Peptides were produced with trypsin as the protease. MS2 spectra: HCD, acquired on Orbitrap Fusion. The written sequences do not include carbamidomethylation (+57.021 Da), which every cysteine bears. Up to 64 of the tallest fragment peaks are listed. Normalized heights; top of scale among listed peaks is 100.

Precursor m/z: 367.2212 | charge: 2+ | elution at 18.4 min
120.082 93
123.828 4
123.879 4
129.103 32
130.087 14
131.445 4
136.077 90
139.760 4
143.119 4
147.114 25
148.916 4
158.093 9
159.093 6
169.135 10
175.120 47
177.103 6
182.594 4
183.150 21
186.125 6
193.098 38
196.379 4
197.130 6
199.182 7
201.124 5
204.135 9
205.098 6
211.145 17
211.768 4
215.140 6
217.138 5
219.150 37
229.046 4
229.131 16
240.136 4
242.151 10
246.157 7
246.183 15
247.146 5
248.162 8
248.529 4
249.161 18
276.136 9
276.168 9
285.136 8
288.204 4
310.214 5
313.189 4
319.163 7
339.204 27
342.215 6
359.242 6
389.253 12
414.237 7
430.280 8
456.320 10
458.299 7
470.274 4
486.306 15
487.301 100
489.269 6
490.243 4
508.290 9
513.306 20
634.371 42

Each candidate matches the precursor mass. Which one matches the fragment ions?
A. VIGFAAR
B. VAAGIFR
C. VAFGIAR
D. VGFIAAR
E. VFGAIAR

E, peptide VFGAIAR.

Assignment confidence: very strong
Assigned peaks: 120.082 -> immonium F, 158.093 -> y1-NH3, 175.120 -> y1, 177.103 -> internal FG-CO, 205.098 -> internal FG, 219.150 -> a2, 242.151 -> internal GAI, 246.157 -> y2, 247.146 -> b2, 276.136 -> internal FGA, 313.189 -> internal GAIA, 342.215 -> y3-NH3, 359.242 -> y3, 430.280 -> y4, 470.274 -> b5-H2O, 487.301 -> y5, 634.371 -> y6